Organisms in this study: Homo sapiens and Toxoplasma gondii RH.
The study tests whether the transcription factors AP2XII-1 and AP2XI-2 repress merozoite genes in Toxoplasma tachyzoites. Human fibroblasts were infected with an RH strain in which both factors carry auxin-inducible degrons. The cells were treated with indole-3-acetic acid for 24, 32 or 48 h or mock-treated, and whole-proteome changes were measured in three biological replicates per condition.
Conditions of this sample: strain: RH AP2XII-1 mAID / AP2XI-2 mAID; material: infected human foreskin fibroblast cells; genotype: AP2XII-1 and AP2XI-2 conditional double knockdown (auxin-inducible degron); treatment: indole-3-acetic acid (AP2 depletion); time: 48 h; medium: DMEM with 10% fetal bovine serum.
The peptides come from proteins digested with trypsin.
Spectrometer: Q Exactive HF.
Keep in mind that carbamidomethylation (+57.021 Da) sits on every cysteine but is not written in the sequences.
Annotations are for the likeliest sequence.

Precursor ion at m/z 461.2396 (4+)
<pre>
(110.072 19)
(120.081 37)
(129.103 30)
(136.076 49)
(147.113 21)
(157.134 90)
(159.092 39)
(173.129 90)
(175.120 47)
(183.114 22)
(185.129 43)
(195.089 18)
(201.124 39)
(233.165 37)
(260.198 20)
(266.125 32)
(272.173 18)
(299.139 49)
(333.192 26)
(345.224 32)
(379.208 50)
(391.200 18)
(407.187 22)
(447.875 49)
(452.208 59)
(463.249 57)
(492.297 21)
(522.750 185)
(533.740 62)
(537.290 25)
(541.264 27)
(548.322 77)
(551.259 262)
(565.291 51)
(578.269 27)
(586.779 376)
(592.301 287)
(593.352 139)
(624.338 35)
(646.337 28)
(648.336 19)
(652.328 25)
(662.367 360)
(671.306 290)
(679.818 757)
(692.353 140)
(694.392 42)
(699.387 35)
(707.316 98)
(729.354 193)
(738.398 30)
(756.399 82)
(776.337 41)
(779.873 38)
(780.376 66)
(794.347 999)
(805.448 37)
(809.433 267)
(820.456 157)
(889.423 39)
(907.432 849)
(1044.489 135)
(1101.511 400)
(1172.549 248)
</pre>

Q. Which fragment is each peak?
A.
  110.072 H immonium
  157.134 a2
  159.092 W immonium
  173.129 int VT-CO
  175.120 y1
  183.114 int VT-H2O
  185.129 b2
  195.089 int GH
  201.124 int VT
  266.125 int AGH
  379.208 int AGHL
  452.208 int WAGH
  463.249 y3
  522.750 y8^2
  551.259 y9^2
  578.269 y10-NH3^2
  586.779 y10^2
  671.306 y11-NH3^2
  679.818 y11^2
  707.316 y5
  729.354 y12^2
  776.337 y6-H2O
  779.873 y13^2
  780.376 y13^2 iso1
  794.347 y6
  889.423 y7-H2O
  907.432 y7
  1044.489 y8
  1101.511 y9
  1172.549 y10

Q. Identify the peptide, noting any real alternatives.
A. ALVTVWAGHLSDECKR
ID confidence: near certain, 99%

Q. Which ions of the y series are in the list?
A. y1, y3, y5, y6, y7, y8, y9, y10, y11, y12 and y13.

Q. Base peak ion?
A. The ion observed at m/z 794.347 is y6. It represents the last 6 residues (SDECKR), charge 1+.

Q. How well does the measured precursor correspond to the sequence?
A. With a calculated m/z of 461.2386, the error comes to +2.1 ppm.

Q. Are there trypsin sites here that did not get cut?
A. 1; cleavage was missed after K15.